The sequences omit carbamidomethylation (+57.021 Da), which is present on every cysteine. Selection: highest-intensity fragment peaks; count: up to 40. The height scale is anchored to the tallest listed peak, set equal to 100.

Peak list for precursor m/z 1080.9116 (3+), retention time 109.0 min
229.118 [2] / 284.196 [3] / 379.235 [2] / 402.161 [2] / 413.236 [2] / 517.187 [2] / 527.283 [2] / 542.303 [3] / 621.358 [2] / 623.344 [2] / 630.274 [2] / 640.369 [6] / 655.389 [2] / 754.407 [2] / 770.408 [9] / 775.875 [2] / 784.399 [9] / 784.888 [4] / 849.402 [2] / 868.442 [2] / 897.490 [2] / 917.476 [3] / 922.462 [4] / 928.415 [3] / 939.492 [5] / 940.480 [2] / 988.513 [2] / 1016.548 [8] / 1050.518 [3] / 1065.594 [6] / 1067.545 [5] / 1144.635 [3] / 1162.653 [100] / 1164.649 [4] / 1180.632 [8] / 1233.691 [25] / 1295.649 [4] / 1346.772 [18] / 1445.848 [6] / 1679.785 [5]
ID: AIVENLNNAQLDSNAEVVIAPPALYLDFVK
Match confidence: 99%
Other possibilities: nothing close
PTMs: none; Elemental formula: C147H234N36O46; Precursor error: +1.6 ppm; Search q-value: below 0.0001; Protein match: Triosephosphate isomerase (SMACR_02004, A0A8S8ZJU5); Species: Sordaria macrospora; Residues whose order the peaks leave open: A1-V3, S13-V17, P22-Y25, L26-K30
What each peak is: y10 (1162.653) | y11 (1233.691) | y12 (1346.772) | b11 (1180.632) | y9 (1065.594) | y13 (1445.848) | b6 (640.369) | b10 (1067.545) | b9 (939.492) | b16-NH3 (1679.785) | b12 (1295.649) | b9-NH3 (922.462) | y10-H2O (1144.635) | b10-NH3 (1050.518) | b3 (284.196) | int IAPP (379.235) | y5 (621.358) | b4 (413.236) | b5 (527.283) | b6-NH3 (623.344) | b8 (868.442) | b7 (754.407) | int VE (229.118) | int SNAE (402.161)

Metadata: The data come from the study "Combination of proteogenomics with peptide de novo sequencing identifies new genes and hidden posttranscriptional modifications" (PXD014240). The origin of the sample is Sordaria macrospora. Conditions of this sample: strain: R19027 (wild type); genotype: wild type; genome: PRJNA391581; material: mycelium; time: 7 days; medium: BMM liquid medium; method: trypsin digestion, pH 8. enzyme=trypsin.